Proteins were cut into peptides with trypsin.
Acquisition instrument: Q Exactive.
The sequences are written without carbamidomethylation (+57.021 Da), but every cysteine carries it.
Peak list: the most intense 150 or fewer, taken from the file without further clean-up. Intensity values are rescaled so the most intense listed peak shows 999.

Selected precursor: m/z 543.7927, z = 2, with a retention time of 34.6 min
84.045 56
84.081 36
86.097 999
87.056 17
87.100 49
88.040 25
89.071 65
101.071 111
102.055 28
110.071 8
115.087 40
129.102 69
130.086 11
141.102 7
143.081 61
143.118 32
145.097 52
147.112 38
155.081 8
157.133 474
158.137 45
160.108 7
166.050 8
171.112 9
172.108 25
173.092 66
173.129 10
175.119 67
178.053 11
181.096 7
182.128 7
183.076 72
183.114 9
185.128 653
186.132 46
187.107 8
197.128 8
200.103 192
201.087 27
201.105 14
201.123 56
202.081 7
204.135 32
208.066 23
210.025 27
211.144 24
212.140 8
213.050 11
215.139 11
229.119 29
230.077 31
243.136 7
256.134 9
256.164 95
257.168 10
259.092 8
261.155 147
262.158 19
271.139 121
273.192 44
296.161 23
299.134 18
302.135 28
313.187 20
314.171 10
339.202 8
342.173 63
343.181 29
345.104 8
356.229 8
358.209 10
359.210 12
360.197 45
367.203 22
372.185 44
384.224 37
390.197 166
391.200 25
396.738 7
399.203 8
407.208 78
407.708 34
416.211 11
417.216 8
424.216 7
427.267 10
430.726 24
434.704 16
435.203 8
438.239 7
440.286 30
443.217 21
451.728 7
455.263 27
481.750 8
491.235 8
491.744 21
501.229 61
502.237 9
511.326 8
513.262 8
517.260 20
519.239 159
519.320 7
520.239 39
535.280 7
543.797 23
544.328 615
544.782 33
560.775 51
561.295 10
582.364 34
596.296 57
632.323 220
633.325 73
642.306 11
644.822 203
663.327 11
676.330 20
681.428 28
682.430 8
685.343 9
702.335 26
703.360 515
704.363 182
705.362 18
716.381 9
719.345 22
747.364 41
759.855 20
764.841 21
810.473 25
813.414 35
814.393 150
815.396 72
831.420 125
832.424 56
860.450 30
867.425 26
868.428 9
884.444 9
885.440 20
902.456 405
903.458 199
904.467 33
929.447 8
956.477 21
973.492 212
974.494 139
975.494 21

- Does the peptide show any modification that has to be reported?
  No, nothing to report.

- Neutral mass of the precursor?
  Neutral mass = 2 × (m/z − 1.00728) = 1085.571 Da.

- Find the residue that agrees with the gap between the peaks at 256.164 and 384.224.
  A difference of 128.060 is observed; it matches glutamine (Q), residue mass 128.059.

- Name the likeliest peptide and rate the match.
  IAAQALEEGGK 99%

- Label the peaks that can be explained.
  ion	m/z
imm. L/I	86.097
b2	185.128
y7	703.360
a2	157.133
y9	902.456
y6	632.323
y10	973.492
y9 M+1	903.458
int. AQ	200.103
y7 M+1	704.363
y4	390.197
y5	519.239
y8-NH3	814.393
y3	261.155
y10 M+1	974.494
y8	831.420
int. AAQ	271.139
imm. Q	101.071
b3	256.164
y8-H2O^2+	407.208
y6 M+1	633.325
y8-NH3 M+1	815.396
y1-H2O	129.102
int. AAQA	342.173
y5-H2O	501.229
int. AA	143.081
imm. E-H2O	84.045
y8 M+1	832.424
imm. L/I M+1	87.100
b2 M+1	186.132
a2 M+1	158.137
y4-H2O	372.185
int. AA-CO	115.087
y5 M+1	520.239
y1	147.112
b4	384.224
imm. K-NH3	84.081
y8-H2O	813.414
y8-H2O^2+ M+1	407.708
y9 M+2	904.467
y2	204.135
imm. E	102.055
b5	455.263
y4 M+1	391.200
int. AQ-CO	172.108
int. ALE-H2O	296.161
y10 M+2	975.494
y9-NH3^2+	443.217
int. QAL	313.187
y3 M+1	262.158
y7 M+2	705.362
int. AQ M+1	201.105
y8^2+	416.211
y1-NH3	130.086
int. LE-CO	215.139
b3 M+1	257.168
int. ALE	314.171
a5	427.267
y7-H2O	685.343
y5-H2O M+1	502.237
y9-H2O	884.444
int. EE	259.092
a4	356.229
y2-NH3	187.107
y9^2+	451.728
precursor-NH3^2+	535.280
b5-NH3	438.239
int. LE	243.136